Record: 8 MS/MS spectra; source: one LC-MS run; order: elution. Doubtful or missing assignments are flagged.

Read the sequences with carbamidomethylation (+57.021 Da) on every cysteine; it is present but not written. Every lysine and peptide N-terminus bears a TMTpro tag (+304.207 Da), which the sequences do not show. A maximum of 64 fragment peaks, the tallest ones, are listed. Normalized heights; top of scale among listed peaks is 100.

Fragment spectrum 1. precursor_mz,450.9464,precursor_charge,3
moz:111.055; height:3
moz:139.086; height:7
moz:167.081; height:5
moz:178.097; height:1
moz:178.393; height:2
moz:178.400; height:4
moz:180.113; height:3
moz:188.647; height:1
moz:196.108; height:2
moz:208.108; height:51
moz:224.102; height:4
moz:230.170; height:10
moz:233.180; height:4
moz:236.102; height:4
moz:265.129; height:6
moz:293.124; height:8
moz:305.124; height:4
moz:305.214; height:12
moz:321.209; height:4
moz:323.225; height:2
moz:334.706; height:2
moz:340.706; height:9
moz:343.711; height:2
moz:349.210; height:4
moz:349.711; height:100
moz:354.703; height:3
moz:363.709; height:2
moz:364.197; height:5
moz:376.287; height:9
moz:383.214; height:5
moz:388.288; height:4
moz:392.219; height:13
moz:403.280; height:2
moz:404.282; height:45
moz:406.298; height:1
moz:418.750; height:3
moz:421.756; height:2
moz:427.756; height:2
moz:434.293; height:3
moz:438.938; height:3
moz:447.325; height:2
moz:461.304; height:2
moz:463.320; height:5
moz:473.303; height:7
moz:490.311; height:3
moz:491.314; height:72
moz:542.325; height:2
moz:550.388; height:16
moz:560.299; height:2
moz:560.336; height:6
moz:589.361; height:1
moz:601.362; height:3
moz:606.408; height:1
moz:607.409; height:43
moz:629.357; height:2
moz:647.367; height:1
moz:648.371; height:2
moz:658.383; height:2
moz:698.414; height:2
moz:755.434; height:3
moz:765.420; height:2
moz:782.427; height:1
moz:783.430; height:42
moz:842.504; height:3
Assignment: no confident match

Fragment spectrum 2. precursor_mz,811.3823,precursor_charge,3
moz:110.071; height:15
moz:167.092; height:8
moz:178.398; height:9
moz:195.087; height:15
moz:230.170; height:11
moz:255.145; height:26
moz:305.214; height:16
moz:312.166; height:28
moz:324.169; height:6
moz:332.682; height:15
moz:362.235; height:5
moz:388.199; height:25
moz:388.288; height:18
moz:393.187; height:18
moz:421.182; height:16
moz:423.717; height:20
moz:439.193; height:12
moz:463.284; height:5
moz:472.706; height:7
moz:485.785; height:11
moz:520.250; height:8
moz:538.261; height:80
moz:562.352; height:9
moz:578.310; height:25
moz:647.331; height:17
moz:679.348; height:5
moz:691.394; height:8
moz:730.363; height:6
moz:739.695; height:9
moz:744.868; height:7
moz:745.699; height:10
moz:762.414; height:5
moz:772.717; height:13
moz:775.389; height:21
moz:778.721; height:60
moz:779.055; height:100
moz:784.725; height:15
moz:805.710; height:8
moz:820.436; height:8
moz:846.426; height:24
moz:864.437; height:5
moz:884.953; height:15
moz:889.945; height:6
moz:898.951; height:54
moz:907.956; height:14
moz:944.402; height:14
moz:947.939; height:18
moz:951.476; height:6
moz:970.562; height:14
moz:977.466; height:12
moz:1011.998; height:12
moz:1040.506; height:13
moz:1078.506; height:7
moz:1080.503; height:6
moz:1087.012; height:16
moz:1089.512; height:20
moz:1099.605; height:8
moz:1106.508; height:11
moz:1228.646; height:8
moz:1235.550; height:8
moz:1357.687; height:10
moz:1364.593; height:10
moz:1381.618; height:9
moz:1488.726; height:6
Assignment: GTDS[Phospho]QAMEEEKPEGHV
Probability: 99%
Chemical formula: C86[13C]14H161N22[15N]4O39PS
Precursor error: +1.1 ppm
Order not shown by the fragments: S4-A6, P12-E13, H15-V16
Annotated peaks:
immonium H 110.07
internal GH-28 167.09
internal GH 195.09
y2 255.15
tag ion 305.21
y3 312.17
b1 362.24
internal PEGH 421.18
b2 463.28
y6^2 485.79
y5-18 520.25
y5 538.26
internal EK 562.35
b3 578.31
b4-98 647.33
y9^2 679.35
internal EEK 691.39
y10^2 744.87
b5-98 775.39
prec-98^3 778.72
prec-98^3 13C 779.06
prec-17^3 805.71
internal EEEK 820.44
b6-98 846.43
b11-98^2 898.95
b6 944.40
b11^2 947.94
y6 970.56
b7-98 977.47
b13-98^2 1012.00
b14-98^2 1040.51
y7 1099.61
b8-98 1106.51
y8 1228.65
b9-98 1235.55
y9 1357.69
b10-98 1364.59
y10 1488.73

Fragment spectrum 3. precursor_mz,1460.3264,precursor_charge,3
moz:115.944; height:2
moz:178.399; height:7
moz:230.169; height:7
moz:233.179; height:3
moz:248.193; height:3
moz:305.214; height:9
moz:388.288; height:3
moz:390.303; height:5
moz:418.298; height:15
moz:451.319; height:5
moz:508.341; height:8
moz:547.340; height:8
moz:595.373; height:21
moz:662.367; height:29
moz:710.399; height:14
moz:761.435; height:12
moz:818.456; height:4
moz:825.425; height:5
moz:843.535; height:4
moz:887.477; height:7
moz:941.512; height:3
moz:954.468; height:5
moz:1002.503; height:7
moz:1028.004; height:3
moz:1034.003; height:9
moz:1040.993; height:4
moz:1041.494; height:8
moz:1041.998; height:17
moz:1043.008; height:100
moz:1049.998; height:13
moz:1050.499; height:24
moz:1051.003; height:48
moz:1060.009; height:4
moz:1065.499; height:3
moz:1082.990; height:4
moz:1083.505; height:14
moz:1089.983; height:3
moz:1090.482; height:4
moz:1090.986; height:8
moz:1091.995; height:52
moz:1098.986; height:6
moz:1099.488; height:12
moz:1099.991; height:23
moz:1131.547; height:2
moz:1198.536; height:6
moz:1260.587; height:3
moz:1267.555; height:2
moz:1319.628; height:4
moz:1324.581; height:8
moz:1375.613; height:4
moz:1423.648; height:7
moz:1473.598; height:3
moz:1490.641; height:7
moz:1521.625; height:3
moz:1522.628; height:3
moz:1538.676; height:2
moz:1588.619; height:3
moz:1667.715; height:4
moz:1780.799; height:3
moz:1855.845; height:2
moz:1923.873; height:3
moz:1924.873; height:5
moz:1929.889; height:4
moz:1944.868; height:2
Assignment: unassigned

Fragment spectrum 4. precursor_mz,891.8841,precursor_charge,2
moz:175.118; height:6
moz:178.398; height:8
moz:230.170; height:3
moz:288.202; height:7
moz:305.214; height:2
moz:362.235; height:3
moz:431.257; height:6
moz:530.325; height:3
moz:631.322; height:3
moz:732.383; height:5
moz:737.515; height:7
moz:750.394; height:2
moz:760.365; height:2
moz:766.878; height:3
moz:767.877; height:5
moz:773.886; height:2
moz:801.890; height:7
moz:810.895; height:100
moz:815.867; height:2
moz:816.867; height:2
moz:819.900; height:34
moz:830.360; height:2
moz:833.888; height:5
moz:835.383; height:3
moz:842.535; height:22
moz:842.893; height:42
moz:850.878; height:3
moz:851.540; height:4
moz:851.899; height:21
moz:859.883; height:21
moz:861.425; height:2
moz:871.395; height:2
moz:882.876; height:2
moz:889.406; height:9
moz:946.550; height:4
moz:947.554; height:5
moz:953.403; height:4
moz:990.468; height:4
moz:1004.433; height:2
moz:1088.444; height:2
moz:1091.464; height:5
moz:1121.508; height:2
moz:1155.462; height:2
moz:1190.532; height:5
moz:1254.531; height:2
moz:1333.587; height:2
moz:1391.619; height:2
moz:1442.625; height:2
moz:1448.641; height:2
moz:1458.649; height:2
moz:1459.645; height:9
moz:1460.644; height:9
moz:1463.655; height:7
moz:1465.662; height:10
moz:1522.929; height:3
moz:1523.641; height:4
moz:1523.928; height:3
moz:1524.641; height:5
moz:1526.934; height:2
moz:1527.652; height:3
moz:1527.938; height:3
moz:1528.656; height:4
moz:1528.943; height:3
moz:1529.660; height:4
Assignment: GS[Phospho]VSDEEMM[Oxidation]ELR
Probability: 90%
Next best: GS[Phospho]VSDEEM[Oxidation]MELR (confidence 5%)
The doubt is over which residue is modified.
Chemical formula: C62[13C]7H117N16[15N]2O30PS2
Precursor error: -0.1 ppm
Order not shown by the fragments: S4-D5, M8-E10
Annotated peaks, assuming the first:
y1 175.12
y2 288.20
tag ion 305.21
b1 362.24
b2-98 431.26
b3-98 530.33
y5-64 631.32
b5-98 732.38
y6-64 760.37
b5 830.36
prec-98^2 842.89
prec-64^2 859.88
b6-98 861.43
prec-18^2 882.88
y7-64 889.41
y7 953.40
b7-98 990.47
y8-64 1004.43
b7 1088.44
y9-64 1091.46
b8-98 1121.51
y9 1155.46
y10-64 1190.53
y10 1254.53

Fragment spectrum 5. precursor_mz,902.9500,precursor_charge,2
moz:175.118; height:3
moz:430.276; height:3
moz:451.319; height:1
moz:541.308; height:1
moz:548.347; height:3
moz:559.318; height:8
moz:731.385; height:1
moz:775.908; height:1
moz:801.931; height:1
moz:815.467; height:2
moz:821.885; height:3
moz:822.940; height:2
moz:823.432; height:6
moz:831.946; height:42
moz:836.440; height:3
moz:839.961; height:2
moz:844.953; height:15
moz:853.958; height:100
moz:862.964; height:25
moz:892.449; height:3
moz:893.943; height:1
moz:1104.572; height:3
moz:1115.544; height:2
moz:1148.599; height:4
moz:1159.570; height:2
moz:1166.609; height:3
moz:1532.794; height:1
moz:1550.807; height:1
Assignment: SRPTS[Phospho]FADELAAR
Probability: 75%
Next best: SRPT[Phospho]SFADELAAR (confidence 25%)
The doubt is over which residue is modified.
Annotated peaks, assuming the first:
y1 175.12
y4 430.28
y5-18 541.31
b2 548.35
y5 559.32
b11-98^2 731.39
b5-98 815.47
prec-98^2 853.96
y8 892.45
prec-18^2 893.94
b8-98 1148.60
y11-98 1159.57
b12-98 1532.79

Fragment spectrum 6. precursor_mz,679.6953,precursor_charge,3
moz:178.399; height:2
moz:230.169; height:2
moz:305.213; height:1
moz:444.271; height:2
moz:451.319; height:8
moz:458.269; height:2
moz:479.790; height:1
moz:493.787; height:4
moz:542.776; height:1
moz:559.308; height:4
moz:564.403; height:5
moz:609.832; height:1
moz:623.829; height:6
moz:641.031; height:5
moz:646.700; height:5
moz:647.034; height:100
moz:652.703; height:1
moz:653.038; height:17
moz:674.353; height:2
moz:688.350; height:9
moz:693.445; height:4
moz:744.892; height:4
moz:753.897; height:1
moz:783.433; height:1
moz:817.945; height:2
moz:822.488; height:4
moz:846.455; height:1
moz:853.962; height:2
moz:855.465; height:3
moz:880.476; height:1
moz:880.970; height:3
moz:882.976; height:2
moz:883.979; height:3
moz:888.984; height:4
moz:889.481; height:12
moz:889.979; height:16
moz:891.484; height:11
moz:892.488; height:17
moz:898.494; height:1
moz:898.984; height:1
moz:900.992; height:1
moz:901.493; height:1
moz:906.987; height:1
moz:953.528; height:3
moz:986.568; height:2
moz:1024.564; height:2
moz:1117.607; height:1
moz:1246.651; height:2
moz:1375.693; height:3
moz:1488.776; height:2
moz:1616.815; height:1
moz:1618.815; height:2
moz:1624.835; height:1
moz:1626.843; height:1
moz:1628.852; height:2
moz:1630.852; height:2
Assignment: SRQGS[Phospho]LAMEELK
Probability: 55%
Next best: S[Phospho]RQGSLAMEELK (confidence 40%)
The doubt is over which residue is modified.
Annotated peaks, assuming the first:
tag ion 305.21
y1 451.32
b6-98^2 458.27
b7-98^2 493.79
b7^2 542.78
b8-98^2 559.31
y2 564.40
b9-98^2 623.83
prec-98^3 647.03
b10-98^2 688.35
y3 693.45
b11-98^2 744.89
y4 822.49
y5 953.53
b7-98 986.57
y6 1024.56
b8-98 1117.61
b9-98 1246.65
b10-98 1375.69
b11-98 1488.78

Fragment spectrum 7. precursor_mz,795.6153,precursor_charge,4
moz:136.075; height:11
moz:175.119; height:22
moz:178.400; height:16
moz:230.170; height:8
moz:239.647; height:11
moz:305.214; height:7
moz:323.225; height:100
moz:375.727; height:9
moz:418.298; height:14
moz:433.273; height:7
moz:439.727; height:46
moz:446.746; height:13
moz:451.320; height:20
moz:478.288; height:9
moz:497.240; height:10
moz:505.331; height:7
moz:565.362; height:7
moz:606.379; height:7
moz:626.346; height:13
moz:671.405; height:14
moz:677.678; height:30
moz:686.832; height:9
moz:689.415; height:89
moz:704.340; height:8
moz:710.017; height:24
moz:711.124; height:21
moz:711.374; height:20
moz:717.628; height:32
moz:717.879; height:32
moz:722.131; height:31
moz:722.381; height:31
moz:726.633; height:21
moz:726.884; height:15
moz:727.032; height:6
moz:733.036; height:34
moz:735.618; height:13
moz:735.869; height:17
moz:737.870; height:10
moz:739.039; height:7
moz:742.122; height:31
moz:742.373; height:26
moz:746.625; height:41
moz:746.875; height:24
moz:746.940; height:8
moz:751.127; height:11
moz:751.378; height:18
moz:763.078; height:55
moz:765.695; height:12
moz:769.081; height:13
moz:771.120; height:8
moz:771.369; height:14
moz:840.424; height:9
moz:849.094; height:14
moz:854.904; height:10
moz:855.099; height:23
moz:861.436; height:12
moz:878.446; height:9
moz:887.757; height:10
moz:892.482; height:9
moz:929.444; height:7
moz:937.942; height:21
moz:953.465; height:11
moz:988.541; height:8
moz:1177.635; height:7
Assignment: none found

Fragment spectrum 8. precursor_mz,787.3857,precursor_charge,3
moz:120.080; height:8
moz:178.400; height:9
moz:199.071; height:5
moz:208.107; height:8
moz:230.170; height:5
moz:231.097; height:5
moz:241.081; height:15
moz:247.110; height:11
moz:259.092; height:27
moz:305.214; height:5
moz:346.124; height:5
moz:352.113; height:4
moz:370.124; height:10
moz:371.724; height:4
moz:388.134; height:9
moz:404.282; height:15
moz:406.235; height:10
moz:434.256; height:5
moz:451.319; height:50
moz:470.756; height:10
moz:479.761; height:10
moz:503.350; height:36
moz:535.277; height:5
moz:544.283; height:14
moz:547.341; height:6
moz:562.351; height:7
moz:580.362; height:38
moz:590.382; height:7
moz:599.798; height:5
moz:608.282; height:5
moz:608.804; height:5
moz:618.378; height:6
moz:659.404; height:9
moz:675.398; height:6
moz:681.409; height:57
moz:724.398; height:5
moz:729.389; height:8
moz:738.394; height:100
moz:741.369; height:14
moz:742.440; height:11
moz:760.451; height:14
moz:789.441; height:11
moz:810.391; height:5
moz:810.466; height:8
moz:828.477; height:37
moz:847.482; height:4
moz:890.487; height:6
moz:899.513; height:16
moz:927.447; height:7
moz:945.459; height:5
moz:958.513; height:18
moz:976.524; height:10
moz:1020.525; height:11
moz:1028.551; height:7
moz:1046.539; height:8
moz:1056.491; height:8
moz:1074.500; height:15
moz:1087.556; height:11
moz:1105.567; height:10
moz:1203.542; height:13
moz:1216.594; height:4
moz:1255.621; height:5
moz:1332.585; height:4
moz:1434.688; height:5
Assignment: VVSS[Phospho]TSEEEEAFTEK
Probability: 90%
Next best: VVSST[Phospho]SEEEEAFTEK (confidence 5%)
The doubt is over which residue is modified.
Chemical formula: C86[13C]14H161N18[15N]4O40P
Precursor error: +1.0 ppm
Order not shown by the fragments: S4-S6
Annotated peaks, assuming the first:
immonium F 120.08
internal TE 231.10
internal EE-18 241.08
internal EE 259.09
tag ion 305.21
internal SEE 346.12
internal EEE-18 370.12
internal EEE 388.13
b1 404.28
y1 451.32
b2 503.35
y2-18 562.35
y2 580.36
b3 590.38
b4-98 659.40
y3 681.41
b5-98 760.45
y4-18 810.47
y4 828.48
b6-98 847.48
y5 899.51
b6-18 927.45
b6 945.46
b7-98 976.52
y6 1028.55
b7-18 1056.49
b7 1074.50
b8-98 1105.57
b8 1203.54
b9 1332.59
b11-98 1434.69

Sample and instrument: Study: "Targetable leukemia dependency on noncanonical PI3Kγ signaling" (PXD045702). Species: Homo sapiens. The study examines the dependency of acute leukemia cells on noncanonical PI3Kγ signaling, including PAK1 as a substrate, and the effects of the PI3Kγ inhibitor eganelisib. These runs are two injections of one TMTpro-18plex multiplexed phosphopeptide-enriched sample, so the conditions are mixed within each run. Recorded for this sample: extract: phosphopeptide enrichment (Fe-NTA). Digestion protease: trypsin. Peptides were fragmented with HCD and the spectra were recorded on Orbitrap Fusion Lumos.